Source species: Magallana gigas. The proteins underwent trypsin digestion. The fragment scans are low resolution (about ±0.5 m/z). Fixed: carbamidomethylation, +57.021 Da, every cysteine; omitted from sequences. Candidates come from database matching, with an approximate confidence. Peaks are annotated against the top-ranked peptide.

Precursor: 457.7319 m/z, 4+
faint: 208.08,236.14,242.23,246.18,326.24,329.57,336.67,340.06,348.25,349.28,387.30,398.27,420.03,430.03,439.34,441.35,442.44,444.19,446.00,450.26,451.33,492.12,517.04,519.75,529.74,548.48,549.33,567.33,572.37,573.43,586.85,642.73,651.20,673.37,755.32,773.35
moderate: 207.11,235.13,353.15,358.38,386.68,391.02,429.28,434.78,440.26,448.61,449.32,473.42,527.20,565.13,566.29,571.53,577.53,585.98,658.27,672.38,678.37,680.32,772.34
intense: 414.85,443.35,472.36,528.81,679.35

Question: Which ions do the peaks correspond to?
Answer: y6++ at 358.38; y7++ at 414.85; y8++ at 472.36; y9++ at 528.81; y9+++ at 353.15; y10++ at 585.98; y10+++ at 391.02; b3 at 398.27; b4 at 527.20; b5 at 658.27; b7++ at 443.35; b6 or y13++ at 772.34

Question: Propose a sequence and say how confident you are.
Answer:
* HFLEMNIDLPEDKAR [0.99]

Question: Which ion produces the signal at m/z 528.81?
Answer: m/z 528.81 is y9++: the last 9 residues (IDLPEDKAR), charge 2+.

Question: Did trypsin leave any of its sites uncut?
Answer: Total missed: 1 (after K13).